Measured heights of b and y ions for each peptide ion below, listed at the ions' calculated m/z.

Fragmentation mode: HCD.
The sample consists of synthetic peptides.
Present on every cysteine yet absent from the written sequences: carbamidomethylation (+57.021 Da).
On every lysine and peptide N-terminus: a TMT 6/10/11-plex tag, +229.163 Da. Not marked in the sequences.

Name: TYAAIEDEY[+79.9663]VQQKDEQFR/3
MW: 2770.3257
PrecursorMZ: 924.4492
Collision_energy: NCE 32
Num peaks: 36
175.119 370 y1
322.187 130 y2
331.218 350 b1
450.246 300 y3
494.281 280 b2
526.290 210 y6^2
565.318 330 b3
579.289 999 y4
590.320 210 y7^2
636.355 500 b4
654.349 220 y8^2
694.315 180 y5
703.883 150 y9^2
749.440 420 b5
825.398 220 y10^2
878.482 360 b6
889.919 609 y11^2
947.433 290 y12^2
993.509 639 b7
1011.954 120 y13^2
1039.516 160 b13^2
1051.573 80 y6
1068.496 130 y14^2
1097.030 699 b14^2
1104.015 150 y15^2
1122.552 170 b8
1139.533 230 y16^2
1161.551 250 b15^2
1179.632 70 y7
1221.065 290 y17^2
1225.580 110 b16^2
1299.114 260 b17^2
1365.581 130 b9
1406.759 40 y9
1464.650 70 b10
1592.708 40 b11

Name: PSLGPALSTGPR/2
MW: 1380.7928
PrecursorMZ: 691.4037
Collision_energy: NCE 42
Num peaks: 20
175.119 350 y1
272.172 260 y2
329.193 300 y3
351.201 110 y7^2
414.255 969 b2
430.241 270 y4
517.273 220 y5
527.339 470 b3
584.361 999 b4
630.357 110 y6
681.413 110 b5
752.450 799 b6
798.447 340 y8
855.468 549 y9
865.534 280 b7
952.567 190 b8
968.552 220 y10
1053.614 60 b9
1055.584 230 y11
1110.636 60 b10

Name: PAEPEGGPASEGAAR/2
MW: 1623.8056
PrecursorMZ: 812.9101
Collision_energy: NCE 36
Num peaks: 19
175.119 440 y1
246.156 40 y2
317.193 30 y3
327.223 30 b1
374.215 509 y4
398.260 559 b2
503.257 30 y5
527.303 999 b3
590.289 40 y6
624.355 30 b4
661.326 20 y7
753.398 120 b5
758.379 50 y8
810.419 50 b6
815.401 40 y9
867.441 80 b7
872.422 170 y10
1035.531 30 b9
1098.517 190 y12

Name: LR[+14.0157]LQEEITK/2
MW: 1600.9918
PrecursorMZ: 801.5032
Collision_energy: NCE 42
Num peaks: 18
343.254 939 b1
376.276 999 y1
442.282 50 b5^2
477.323 789 y2
506.803 190 b6^2
513.371 280 b2
563.345 40 b7^2
590.407 380 y3
626.455 100 b3
719.450 300 y4
754.514 100 b4
848.493 260 y5
883.556 300 b5
976.551 150 y6
1012.599 430 b6
1089.635 210 y7
1125.683 110 b7
1226.731 100 b8

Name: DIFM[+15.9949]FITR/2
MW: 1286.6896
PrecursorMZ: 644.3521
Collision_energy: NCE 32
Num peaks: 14
175.119 999 y1
276.167 130 y2
345.197 829 b1
389.251 60 y3
458.281 390 b2
536.319 150 y4
605.350 440 b3
683.354 50 y5
752.385 410 b4
830.423 140 y6
899.453 440 b5
943.507 180 y7
1012.538 210 b6
1113.585 140 b7